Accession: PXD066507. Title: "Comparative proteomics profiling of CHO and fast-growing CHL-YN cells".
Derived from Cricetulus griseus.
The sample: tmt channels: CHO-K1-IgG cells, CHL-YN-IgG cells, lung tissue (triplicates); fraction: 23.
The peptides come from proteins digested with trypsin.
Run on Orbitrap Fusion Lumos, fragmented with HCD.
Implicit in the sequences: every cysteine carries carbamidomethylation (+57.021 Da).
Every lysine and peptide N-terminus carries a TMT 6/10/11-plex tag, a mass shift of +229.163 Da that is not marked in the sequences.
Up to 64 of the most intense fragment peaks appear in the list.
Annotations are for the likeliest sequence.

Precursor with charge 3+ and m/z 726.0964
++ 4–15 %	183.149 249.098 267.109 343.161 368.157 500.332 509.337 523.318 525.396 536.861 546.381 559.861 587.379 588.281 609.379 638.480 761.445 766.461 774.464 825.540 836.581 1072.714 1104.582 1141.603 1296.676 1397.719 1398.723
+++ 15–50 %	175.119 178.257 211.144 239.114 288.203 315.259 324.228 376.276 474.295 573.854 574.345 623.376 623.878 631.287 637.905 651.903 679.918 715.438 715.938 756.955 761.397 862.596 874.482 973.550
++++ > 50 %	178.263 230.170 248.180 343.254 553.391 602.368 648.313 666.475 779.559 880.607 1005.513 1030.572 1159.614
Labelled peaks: 175.119 y1 +R, 648.313 y6, 761.397 y7 +L, 874.482 y8 +L, 973.550 y9 +V, 1030.572 y10 +G, 1159.614 y11 +E, 1296.676 y12 +H, 1397.719 y13 +T, 343.254 b1 +L, 553.391 b3 +PL, 666.475 b4 +L, 779.559 b5 +L, 880.607 b6 +T, 509.337 b7++ +H, 573.854 b8++ +E, 602.368 b9++ +G, 651.903 b10++ +V, 631.287 y6-NH3, 1141.603 y11-H2O, 862.596 b6-H2O, 500.332 b7-H2O++, 315.259 a1, 525.396 a3, 638.480 a4, 183.149 internal PL-CO, 211.144 internal PL, 239.114 internal TH, 249.098 internal HE-H2O, 267.109 internal HE, 324.228 internal PLL, 343.161 internal PGST, 368.157 internal THE, 230.170 whole tag, 1398.723 y13 isotope
First choice: LPLLLTHEGVLLPGSTMR, firm, 99%
Chemical formula: C96[13C]4H171N24[15N]O26S
Error: +1.0 ppm
Matched intensity: 65%
Cleavages seen: 12 of 17
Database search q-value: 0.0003
Order not shown by the fragments: P2-L3, P13-M17